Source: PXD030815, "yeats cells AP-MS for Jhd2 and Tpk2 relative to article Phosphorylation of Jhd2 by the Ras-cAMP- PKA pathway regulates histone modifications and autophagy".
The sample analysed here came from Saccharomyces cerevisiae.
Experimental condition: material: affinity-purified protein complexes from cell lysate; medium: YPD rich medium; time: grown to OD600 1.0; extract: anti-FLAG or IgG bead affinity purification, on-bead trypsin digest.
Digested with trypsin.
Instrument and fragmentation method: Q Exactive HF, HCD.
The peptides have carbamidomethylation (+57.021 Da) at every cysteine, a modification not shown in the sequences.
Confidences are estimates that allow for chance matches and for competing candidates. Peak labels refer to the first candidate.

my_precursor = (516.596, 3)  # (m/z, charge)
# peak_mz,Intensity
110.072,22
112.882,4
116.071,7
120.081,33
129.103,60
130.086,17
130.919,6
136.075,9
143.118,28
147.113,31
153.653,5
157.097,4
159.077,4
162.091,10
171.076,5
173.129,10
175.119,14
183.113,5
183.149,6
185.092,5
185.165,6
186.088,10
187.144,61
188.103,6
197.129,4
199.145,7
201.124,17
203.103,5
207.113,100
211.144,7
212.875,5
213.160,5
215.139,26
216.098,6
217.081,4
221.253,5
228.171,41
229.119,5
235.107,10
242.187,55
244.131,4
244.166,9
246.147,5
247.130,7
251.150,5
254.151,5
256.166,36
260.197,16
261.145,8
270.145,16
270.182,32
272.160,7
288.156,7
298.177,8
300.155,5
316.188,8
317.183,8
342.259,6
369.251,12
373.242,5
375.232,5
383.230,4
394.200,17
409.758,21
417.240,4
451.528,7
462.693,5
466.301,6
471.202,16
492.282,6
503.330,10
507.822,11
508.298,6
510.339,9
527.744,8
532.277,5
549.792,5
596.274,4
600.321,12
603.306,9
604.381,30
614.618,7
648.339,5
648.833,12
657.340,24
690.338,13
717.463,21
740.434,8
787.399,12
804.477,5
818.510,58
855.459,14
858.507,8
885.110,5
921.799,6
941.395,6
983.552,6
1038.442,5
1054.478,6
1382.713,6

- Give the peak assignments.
  147.113,y1
260.197,y2
187.144,y3++
510.339,y4
740.434,y6
855.459,y7
983.552,y8
492.282,y8++
549.792,y9++
600.321,y10++
657.340,y11++
235.107,b2
1038.442,b9
129.103,y1-H2O
130.086,y1-NH3
242.187,y2-H2O
648.339,y11-H2O++
648.833,y11-NH3++
207.113,a2
110.072,Imm-H
120.081,Imm-F

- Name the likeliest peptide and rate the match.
  SFNTDKDTEHLIK
Confidence in the match: 99%
Close rivals: none

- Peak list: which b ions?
  b2 and b9.

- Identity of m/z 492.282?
  The ion y8++ accounts for m/z 492.282: the last 8 residues (KDTEHLIK), charge 2+.

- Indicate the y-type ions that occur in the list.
  y1, y2, y3, y4, y6, y7, y8, y9, y10 and y11.

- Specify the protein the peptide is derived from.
  UTP--glucose-1-phosphate uridylyltransferase (UGP1, P32861), residues 160 to 172.